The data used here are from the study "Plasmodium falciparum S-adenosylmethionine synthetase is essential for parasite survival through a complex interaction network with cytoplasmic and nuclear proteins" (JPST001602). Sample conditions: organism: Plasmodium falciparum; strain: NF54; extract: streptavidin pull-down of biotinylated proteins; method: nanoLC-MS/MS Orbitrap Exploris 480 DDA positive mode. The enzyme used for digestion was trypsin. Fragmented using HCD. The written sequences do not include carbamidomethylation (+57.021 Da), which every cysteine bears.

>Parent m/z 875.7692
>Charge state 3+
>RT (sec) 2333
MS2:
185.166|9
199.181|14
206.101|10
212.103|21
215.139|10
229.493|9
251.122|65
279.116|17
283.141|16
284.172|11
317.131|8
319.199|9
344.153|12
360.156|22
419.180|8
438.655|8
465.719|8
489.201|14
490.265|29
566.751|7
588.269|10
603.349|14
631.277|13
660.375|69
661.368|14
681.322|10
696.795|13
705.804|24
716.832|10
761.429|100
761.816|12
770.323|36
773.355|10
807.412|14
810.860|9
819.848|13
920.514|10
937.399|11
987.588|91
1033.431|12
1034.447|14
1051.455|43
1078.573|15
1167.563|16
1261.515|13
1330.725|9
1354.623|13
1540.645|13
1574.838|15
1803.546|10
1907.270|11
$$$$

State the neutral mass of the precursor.
Applying (m/z − 1.00728) × 3 yields 2624.286 Da.

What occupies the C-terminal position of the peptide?
Lysine (K).

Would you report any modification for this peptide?
No reportable modification.

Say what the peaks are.
m/z 212.103: int. NP
m/z 215.139: int. IT
m/z 251.122: a(2)
m/z 279.116: b(2)
m/z 319.199: y(3)
m/z 360.156: int. PFD
m/z 419.180: b(4)-H2O
m/z 489.201: int. PFDE
m/z 490.265: y(5)
m/z 588.269: int. PFDEV
m/z 603.349: y(6)
m/z 660.375: y(7)
m/z 696.795: b(12)-H2O(2+)
m/z 705.804: b(12)(2+)
m/z 761.429: y(8)
m/z 761.816: b(13)-NH3(2+)
m/z 770.323: b(13)(2+)
m/z 810.860: b(14)-H2O(2+)
m/z 819.848: b(14)(2+)
m/z 937.399: b(8)
m/z 987.588: y(10)
m/z 1033.431: b(9)-H2O
m/z 1051.455: b(9)
m/z 1330.725: y(13)
m/z 1574.838: y(15)

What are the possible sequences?
MFTGNEEKNPFDEVIITGLGNATK [confident]

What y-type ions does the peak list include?
y3, y5, y6, y7, y8, y10, y13 and y15.

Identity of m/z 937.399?
Identity of m/z 937.399: b(8) - the first 8 residues (MFTGNEEK), charge 1+.

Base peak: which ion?
m/z 761.429 represents y(8), namely the last 8 residues (TGLGNATK), charge 1+.

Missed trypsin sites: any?
The count is 1, after K8.